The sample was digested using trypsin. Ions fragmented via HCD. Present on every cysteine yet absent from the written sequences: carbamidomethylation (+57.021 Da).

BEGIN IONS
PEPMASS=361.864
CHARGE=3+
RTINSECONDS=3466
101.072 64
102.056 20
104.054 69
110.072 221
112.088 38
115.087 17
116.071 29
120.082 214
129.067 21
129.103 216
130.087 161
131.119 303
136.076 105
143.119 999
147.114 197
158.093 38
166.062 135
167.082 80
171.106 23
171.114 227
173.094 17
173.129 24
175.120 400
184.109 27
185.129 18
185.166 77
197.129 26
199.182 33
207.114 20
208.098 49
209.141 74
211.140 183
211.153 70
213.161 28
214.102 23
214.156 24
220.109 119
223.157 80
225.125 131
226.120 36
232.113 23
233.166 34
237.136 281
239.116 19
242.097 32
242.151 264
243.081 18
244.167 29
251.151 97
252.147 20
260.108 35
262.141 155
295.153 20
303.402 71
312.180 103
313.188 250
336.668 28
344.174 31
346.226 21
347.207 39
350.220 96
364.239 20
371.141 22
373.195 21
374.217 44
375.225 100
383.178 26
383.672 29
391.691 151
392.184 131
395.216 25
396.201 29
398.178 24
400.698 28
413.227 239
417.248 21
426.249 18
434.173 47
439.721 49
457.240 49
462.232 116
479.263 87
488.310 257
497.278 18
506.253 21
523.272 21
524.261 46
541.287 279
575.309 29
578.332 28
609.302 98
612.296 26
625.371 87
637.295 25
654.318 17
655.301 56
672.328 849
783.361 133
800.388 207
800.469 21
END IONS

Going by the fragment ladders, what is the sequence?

In neutral form, the 3+ precursor at m/z 361.864 has a mass of 1082.570 Da.

y ions read from the C-terminal end; the starting point is water plus a proton (19.018):
y1 175.120: +156.102 = R
y2 312.180: +137.060 = H
y3 413.227: +101.047 = T
y4 541.287: +128.060 = Q
y5 672.328: +131.041 = M
y6 800.388: +128.060 = Q
Step from the last y ion to MH+: 283.19 = an unassigned stretch

Putting the steps together: [283.19 Da]QMQTHR. This is not a full sequence.

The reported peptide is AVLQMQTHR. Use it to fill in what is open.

AVL weighs 283.190, for the gap of 283.19.
Whole peptide: calculated 1082.565 Da, measured 1082.570.

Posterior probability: 99%
Annotation: Q immonium 101.072 | M immonium 104.054 | H immonium 110.072 | R-NH3 immonium 112.088 | a2 143.119 | y1-NH3 158.093 | b2 171.114 | y1 175.120 | int. VL-CO 185.166 | int. VL 213.161 | int. LQ-CO 214.156 | int. QM-CO 232.113 | int. TH 239.116 | int. LQ 242.151 | int. QM 260.108 | y4-H2O++ 262.141 | y2-NH3 295.153 | y2 312.180 | y5++ 336.668 | int. LQM 373.195 | y6-H2O++ 391.691 | y6-NH3++ 392.184 | y3-H2O 395.216 | y3-NH3 396.201 | y6++ 400.698 | y3 413.227 | y7++ 457.240 | y4-H2O 523.272 | y4-NH3 524.261 | y4 541.287 | y5-H2O 654.318 | y5-NH3 655.301 | y5 672.328 | y6-NH3 783.361 | y6 800.388